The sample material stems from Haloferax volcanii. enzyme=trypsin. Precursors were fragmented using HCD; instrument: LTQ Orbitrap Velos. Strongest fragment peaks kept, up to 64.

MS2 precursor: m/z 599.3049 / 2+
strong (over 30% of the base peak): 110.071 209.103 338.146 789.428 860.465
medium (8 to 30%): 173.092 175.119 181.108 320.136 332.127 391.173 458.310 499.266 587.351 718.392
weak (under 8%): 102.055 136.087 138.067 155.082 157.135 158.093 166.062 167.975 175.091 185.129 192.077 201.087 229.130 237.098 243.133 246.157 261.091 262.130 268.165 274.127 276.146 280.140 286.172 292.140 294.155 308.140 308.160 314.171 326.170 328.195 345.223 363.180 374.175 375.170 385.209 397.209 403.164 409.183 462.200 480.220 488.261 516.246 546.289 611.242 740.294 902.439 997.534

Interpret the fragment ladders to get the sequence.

Charge 2+ and m/z 599.3049 put the neutral mass of the precursor at 1196.595 Da.

The y series is read from the C-terminus and starts from water plus a proton (19.018):
y1 175.119: +156.101 = R
y2 246.157: +71.038 = A
y3 345.223: +99.066 = V
y4 458.310: +113.087 = L/I
y5 587.351: +129.041 = E
y6 718.392: +131.041 = M
y7 789.428: +71.036 = A
y8 860.465: +71.037 = A
y9 997.534: +137.069 = H
From the end of the y ladder to the whole peptide (MH+): 200.07 = possibly A + E, or C + P

b fragments, read from the N-terminus, starting with one proton (1.007):
b2 201.087: +200.080 = possibly A + E, or C + P
b3 338.146: +137.059 = H
b4 409.183: +71.037 = A
b5 480.220: +71.037 = A

Putting the steps together: [200.080]HAAMELVAR. This is not a full sequence. Leu and Ile weigh the same, so both are written L.

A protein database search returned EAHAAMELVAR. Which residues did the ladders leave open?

200.080 = EA (calculated 200.080)
The whole peptide comes to 1196.597 Da, against 1196.595 measured.

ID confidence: 0.99
Peaks accounted for:
| m/z | ion |
|---|---|
| 110.071 | H immonium |
| 860.465 | y8 |
| 789.428 | y7 |
| 338.146 | b3 |
| 209.103 | int(AH) |
| 320.136 | b3-H2O |
| 175.119 | y1 |
| 718.392 | y6 |
| 181.108 | int(AH-CO) |
| 458.310 | y4 |
| 587.351 | y5 |
| 332.127 | int(AME) |
| 391.173 | b4-H2O |
| 173.092 | a2 |
| 499.266 | y9²⁺ |
| 403.164 | int(AAME) |
| 409.183 | b4 |
| 229.130 | y2-NH3 |
| 280.140 | int(AHA) |
| 261.091 | int(ME) |
| 997.534 | y9 |
| 246.157 | y2 |
| 158.093 | y1-NH3 |
| 102.055 | a1 |
| 374.175 | int(MEL) |
| 345.223 | y3 |
| 201.087 | b2 |
| 480.220 | b5 |
| 243.133 | int(EL) |
| 328.195 | y3-NH3 |